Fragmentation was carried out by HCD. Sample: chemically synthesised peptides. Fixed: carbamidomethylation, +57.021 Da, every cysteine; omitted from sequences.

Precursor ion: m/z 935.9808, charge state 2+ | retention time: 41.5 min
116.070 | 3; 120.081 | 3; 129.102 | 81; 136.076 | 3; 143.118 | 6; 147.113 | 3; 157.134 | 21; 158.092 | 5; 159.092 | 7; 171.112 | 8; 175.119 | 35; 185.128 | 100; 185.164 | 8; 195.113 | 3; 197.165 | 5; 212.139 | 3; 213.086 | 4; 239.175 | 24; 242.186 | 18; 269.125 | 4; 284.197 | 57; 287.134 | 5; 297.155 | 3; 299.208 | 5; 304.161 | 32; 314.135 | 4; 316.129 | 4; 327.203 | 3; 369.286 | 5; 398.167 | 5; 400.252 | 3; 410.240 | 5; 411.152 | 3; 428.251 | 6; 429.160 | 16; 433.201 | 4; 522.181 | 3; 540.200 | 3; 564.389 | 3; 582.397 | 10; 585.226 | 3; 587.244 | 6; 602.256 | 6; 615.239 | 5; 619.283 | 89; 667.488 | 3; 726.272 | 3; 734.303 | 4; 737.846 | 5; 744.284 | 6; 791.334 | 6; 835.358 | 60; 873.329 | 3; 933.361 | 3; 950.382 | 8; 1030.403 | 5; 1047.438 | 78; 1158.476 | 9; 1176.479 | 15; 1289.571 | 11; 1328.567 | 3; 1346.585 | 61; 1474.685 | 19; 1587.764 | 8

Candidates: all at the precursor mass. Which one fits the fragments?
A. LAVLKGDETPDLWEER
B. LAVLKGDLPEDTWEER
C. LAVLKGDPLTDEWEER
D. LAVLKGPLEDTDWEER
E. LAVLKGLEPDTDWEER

The answer is LAVLKGLEPDTDWEER, option E.

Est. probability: 99%
Ion assignments: 185.128 [b2] | 619.283 [y4] | 1047.438 [y8] | 1346.585 [y11] | 835.358 [y6] | 284.197 [b3] | 175.119 [y1] | 304.161 [y2] | 157.134 [a2] | 1474.685 [y12] | 242.186 [int LK] | 429.160 [int PDTD] | 1176.479 [y9] | 1289.571 [y10] | 582.397 [b6] | 1158.476 [y9-H2O] | 950.382 [y7] | 171.112 [int AV] | 1587.764 [y13] | 159.092 [imm. W] | 428.251 [int KGLE] | 744.284 [int PDTDWE] | 602.256 [y4-NH3] | 143.118 [int AV-CO] | 737.846 [y12++] | 299.208 [int LKG] | 158.092 [y1-NH3] | 615.239 [int PDTDW] | 1030.403 [y8-NH3] | 287.134 [y2-NH3] | 433.201 [y3] | 734.303 [y5] | 316.129 [int WE] | 213.086 [int PD] | 314.135 [int PDT] | 933.361 [y7-NH3] | 1328.567 [y11-H2O] | 564.389 [b6-H2O]